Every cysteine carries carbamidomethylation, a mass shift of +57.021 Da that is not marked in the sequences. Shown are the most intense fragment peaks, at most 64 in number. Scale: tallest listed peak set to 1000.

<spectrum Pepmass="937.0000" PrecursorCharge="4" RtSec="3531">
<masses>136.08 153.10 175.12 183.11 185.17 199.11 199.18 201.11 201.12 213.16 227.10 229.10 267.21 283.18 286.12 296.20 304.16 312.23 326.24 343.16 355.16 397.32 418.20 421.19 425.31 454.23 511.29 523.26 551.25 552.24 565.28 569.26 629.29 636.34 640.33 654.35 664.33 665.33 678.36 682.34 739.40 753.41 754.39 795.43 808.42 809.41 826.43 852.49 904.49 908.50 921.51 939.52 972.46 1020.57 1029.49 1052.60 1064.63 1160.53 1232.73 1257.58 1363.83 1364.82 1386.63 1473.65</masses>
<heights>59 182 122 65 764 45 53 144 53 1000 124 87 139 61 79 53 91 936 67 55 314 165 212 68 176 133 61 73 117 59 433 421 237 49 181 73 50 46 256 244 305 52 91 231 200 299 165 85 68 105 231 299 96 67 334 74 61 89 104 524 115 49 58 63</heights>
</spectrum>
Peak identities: 175.12 = y(1) +R | 304.16 = y(2) +E | 418.20 = y(3) +N | 565.28 = y(4) +F | 678.36 = y(5) +L | 809.41 = y(6) +M | 972.46 = y(7) +Y | 1029.49 = y(8) +G | 1160.53 = y(9) +M | 1257.58 = y(10) +P | 629.29 = y(10)²⁺ | 1386.63 = y(11) +E | 1473.65 = y(12) +S | 213.16 = b(2) +IV | 312.23 = b(3) +V | 425.31 = b(4) +I | 1064.63 = b(10) | 1363.83 = b(13) +VSL | 1232.73 = b(12)-H2O | 185.17 = a(2) | 397.32 = a(4) | 183.11 = internal SL-H2O | 199.11 = internal PE-CO | 201.11 = internal PM-CO | 201.12 = internal SL | 227.10 = internal PE | 229.10 = internal PM | 283.18 = internal PGK | 286.12 = internal PMG | 343.16 = internal QVD | 355.16 = internal PEQ | 454.23 = internal PEQV | 511.29 = internal PGKVE | 569.26 = internal PEQVD | 640.33 = internal PGKVEE | 682.34 = internal PEQVDI | 136.08 = imm Y
First choice: IVVIPGKVEEVSLPEQVDIIISEPMGYMLFNER picked at isotope +1 (0.90)
Modified residues: none | Theoretical neutral mass: 3742.9566 Da | Intensity explained: 73% | Cleavages seen: 17 of 32 | From protein: Histone-arginine methyltransferase CARM1 (CARM1, Q86X55) | Location: 235-267 | Taxon: Homo sapiens | Order taken from the database: I1-V2, P5-E10, V11-L13, P14-I21

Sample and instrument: The biological source of the sample is Homo sapiens. The proteins were cleaved with trypsin. Acquired with HCD fragmentation.